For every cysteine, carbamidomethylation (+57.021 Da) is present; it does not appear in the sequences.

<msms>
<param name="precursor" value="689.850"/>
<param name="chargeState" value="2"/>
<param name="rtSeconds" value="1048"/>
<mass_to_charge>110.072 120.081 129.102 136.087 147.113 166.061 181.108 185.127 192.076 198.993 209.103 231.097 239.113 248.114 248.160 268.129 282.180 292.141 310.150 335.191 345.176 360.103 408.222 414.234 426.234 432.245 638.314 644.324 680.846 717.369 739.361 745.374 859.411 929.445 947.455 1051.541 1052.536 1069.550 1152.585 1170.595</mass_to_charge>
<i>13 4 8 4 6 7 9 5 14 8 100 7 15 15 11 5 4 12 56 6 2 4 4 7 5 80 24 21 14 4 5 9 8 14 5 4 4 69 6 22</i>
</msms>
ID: AHTPLNTPDPSTK, probability 99%
Formula: C59H95N17O21
Calculated monoisotopic mass: 1377.6888 Da
Matched intensity: 86%
Neutral mass: 1377.685 Da
Ions assigned:
  147.11 y1
  248.16 y2
  335.19 y3
  432.25 y4
  644.32 y6
  745.37 y7
  859.41 y8
  1069.55 y10
  1170.60 y11
  209.10 b2
  310.15 b3
  947.46 b9
  129.10 y1-H2O
  414.23 y4-H2O
  1051.54 y10-H2O
  1152.59 y11-H2O
  292.14 b3-H2O
  717.37 b7-H2O
  929.45 b9-H2O
  181.11 a2
  680.85 prec-H2O++
  239.11 internal HT
  426.23 internal TPLN
  638.31 internal PLNTPD
  110.07 H immonium
  1052.54 y10-H2O 13C

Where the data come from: organism=Homo sapiens. The sample: strain: HEK293; material: cells; extract: total proteome; method: SILAC labelling; fraction: 03. Digestion was done with trypsin. Fragment ions were generated by HCD.